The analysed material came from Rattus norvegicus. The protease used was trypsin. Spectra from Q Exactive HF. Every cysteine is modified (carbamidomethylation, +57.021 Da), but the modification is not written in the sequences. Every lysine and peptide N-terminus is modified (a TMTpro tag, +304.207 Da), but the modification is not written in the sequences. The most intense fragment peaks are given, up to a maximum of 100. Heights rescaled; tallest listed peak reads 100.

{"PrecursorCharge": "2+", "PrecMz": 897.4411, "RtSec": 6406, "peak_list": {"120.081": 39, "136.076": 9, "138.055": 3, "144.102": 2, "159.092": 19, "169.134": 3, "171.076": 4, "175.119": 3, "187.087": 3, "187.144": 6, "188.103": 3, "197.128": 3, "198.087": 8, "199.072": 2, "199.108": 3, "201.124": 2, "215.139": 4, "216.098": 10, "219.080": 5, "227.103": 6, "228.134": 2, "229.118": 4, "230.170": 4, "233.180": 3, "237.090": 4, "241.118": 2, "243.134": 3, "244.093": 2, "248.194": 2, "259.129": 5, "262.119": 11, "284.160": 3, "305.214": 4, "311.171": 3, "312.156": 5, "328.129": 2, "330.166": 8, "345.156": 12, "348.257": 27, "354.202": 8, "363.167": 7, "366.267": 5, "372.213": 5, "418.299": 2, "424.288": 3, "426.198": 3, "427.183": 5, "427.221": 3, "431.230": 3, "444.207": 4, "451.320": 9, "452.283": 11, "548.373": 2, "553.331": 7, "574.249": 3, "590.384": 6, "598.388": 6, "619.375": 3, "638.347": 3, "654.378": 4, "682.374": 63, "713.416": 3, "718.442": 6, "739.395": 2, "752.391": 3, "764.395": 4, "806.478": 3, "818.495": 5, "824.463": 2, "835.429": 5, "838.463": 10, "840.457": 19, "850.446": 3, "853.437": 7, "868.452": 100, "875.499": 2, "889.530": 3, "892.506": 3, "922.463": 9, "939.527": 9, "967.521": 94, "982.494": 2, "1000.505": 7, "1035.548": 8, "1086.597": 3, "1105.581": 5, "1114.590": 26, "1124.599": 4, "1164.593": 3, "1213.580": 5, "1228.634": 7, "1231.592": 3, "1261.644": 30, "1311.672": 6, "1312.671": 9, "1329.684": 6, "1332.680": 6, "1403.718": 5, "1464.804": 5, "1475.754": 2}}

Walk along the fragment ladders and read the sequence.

At charge 2+, a precursor m/z of 897.4411 gives a neutral mass of 1792.868 Da.

Starting from a proton (1.007), the b series reads from the N-terminus:
b1 452.283: +451.276 = F with the terminal +304.21
b2 553.331: +101.048 = T
b3 682.374: +129.043 = E
b4 868.452: +186.078 = W
b5 967.521: +99.069 = V
b6 1114.590: +147.069 = F
b7 1228.634: +114.044 = N
b8 1329.684: +101.050 = T
Mass difference, last b ion to MH+ minus H2O: 446.18 = a gap, not read here

These singly charged ions give only part of the sequence: FTEWVFNT<446.18>.

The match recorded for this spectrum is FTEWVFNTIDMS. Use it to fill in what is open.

- IDMS: calculated 446.184, observed 446.18
The whole peptide comes to 1792.867 Da, against 1792.868 measured.

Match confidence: confident
Fragment assignments: F immonium = 120.08; W immonium = 159.09; int(TI-CO) = 187.14; int(NT-CO) = 188.10; int(TI-H2O) = 197.13; int(NT-H2O) = 198.09; int(ID-CO) = 201.12; int(TI) = 215.14; int(NT) = 216.10; y2-H2O+ = 219.08; int(ID) = 229.12; y2+ = 237.09; int(FN) = 262.12; tag ion = 305.21; int(TID-H2O) = 312.16; int(TID) = 330.17; int(FNT-H2O) = 345.16; int(FNT) = 363.17; a1+ = 424.29; int(NTID) = 444.21; b1+ = 452.28; b2+ = 553.33; a3+ = 654.38; b3+ = 682.37; a4+ = 840.46; b4-H2O+ = 850.45; b4+ = 868.45; a5+ = 939.53; b5+ = 967.52; a6+ = 1086.60; b6+ = 1114.59; b7+ = 1228.63; b8-H2O+ = 1311.67; b8-H2O+ iso1 = 1312.67; b8+ = 1329.68